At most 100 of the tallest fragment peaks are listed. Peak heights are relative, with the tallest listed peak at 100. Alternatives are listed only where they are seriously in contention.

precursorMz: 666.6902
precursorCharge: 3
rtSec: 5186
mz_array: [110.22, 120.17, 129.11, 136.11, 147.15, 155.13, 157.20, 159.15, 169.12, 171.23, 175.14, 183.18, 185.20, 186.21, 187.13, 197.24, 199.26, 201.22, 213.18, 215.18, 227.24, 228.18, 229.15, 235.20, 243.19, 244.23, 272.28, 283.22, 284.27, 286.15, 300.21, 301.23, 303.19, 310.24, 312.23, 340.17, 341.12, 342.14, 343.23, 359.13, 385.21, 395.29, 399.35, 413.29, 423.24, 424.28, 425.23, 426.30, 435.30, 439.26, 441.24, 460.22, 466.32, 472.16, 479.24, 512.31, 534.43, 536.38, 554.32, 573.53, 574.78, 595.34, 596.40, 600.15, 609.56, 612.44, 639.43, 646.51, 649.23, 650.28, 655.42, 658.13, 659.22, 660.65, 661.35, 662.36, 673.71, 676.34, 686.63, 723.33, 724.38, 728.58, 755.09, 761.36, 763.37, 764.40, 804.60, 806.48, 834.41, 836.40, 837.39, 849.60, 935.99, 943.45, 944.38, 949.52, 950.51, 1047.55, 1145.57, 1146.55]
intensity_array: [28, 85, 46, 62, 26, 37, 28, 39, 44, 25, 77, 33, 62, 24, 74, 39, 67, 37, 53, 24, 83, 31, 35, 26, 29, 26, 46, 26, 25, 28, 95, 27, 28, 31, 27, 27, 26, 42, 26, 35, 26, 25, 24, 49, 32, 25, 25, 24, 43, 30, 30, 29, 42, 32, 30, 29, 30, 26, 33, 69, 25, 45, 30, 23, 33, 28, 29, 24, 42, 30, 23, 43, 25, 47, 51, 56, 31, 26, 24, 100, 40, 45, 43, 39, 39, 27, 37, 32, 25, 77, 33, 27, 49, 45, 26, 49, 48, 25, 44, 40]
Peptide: GELLVDPEPVLIQEYQR (prob. 65%); or GELLVDPEPVLLQEYQR (prob. 35%)
Leucine and isoleucine cannot be told apart here.
Marked peaks (best match): {"136.11": "imm(Y)", "157.20": "y1-H2O", "159.15": "a2", "169.12": "b2-H2O", "175.14": "y1", "187.13": "b2", "272.28": "a3", "286.15": "y2-NH3", "300.21": "b3", "303.19": "y2", "395.29": "b4-H2O", "413.29": "b4", "466.32": "y3", "512.31": "b5", "573.53": "y9^2", "595.34": "y4", "686.63": "y11^2", "723.33": "y5", "836.40": "y6", "837.39": "y6 M+1", "949.52": "y7", "1145.57": "y9", "1146.55": "y9 M+1"}

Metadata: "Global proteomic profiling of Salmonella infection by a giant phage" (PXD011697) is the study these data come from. Sample source (organism): Salmonella phage SPN3US. Sample details: material: cells; medium: M9CA medium with glucose. The protease used was trypsin. Instrument | Orbitrap Fusion Lumos. The fragment scans are low resolution (about ±0.5 m/z).